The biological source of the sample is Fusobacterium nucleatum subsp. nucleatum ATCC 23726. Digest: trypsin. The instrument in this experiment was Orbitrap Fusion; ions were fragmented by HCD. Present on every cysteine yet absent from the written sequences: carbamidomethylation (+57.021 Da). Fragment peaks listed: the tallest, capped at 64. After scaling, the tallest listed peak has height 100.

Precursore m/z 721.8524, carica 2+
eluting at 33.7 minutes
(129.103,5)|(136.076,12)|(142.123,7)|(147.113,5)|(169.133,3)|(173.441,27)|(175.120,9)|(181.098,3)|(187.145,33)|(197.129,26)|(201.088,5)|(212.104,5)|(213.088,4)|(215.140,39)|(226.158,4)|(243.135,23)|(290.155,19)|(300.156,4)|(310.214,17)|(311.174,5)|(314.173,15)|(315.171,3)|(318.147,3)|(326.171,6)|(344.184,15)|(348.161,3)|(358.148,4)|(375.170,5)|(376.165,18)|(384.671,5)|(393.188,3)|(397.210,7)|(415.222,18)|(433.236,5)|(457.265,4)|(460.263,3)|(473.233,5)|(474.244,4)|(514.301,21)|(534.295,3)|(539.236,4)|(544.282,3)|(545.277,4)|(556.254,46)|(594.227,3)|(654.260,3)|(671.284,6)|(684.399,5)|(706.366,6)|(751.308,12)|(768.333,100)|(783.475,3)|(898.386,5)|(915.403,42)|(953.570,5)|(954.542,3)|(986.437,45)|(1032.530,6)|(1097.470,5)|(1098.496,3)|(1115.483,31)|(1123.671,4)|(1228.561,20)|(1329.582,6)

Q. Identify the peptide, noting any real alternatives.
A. ITLEAFPDYW[+31.9898]R
Est. probability: 0.90
Other contenders: -

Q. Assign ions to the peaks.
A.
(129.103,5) ?|(136.076,12) immonium Y|(142.123,7) ?|(147.113,5) ?|(169.133,3) ?|(173.441,27) ?|(175.120,9) y1|(181.098,3) ?|(187.145,33) a2|(197.129,26) b2-H2O|(201.088,5) int. EA|(212.104,5) ?|(213.088,4) int. PD|(215.140,39) b2|(226.158,4) ?|(243.135,23) int. LE|(290.155,19) ?|(300.156,4) ?|(310.214,17) b3-H2O|(311.174,5) ?|(314.173,15) int. LEA|(315.171,3) ?|(318.147,3) ?|(326.171,6) int. TLE-H2O|(344.184,15) int. TLE|(348.161,3) ?|(358.148,4) ?|(375.170,5) ?|(376.165,18) y2-NH3|(384.671,5) y5²⁺|(393.188,3) y2|(397.210,7) ?|(415.222,18) int. TLEA|(433.236,5) ?|(457.265,4) b4|(460.263,3) ?|(473.233,5) ?|(474.244,4) ?|(514.301,21) ?|(534.295,3) ?|(539.236,4) ?|(544.282,3) ?|(545.277,4) ?|(556.254,46) y3|(594.227,3) ?|(654.260,3) y4-NH3|(671.284,6) y4|(684.399,5) ?|(706.366,6) ?|(751.308,12) y5-NH3|(768.333,100) y5|(783.475,3) ?|(898.386,5) y6-NH3|(915.403,42) y6|(953.570,5) ?|(954.542,3) ?|(986.437,45) y7|(1032.530,6) ?|(1097.470,5) y8-H2O|(1098.496,3) ?|(1115.483,31) y8|(1123.671,4) ?|(1228.561,20) y9|(1329.582,6) ?

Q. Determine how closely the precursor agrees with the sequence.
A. Calculation gives m/z 721.8512, hence an error of +1.7 ppm.